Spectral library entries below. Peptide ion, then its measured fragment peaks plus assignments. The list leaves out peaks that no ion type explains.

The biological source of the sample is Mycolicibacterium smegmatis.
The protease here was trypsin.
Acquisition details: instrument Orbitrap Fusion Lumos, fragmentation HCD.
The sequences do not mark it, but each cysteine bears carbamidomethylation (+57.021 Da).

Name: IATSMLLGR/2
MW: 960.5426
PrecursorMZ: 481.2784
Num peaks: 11
157.133 67 a2
175.118 18 y1
185.127 39 b2
345.223 23 y3
415.729 34 y8-H2O++
458.307 40 y4
589.346 28 y5
676.377 38 y6
777.425 100 y7
830.453 18 y8-H2O
848.462 38 y8
Assignment confidence: 99%

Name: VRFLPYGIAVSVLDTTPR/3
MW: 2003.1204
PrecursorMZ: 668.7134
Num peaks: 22
159.112 12 VS-CO internal
187.107 9 VS internal
272.171 20 y2
417.235 15 b7++
473.778 50 b8++
474.270 57 y4
509.295 39 b9++
516.324 14 b4
589.291 82 y5
593.340 23 b11-H2O++
702.375 100 y6
801.444 36 y7
833.463 93 b7
888.475 94 y8
918.552 17 a8
946.547 55 b8
987.544 29 y9
989.592 21 a9
1017.583 68 b9
1058.578 31 y10
1185.671 21 b11-H2O
1302.758 14 b12
Assignment confidence: 99%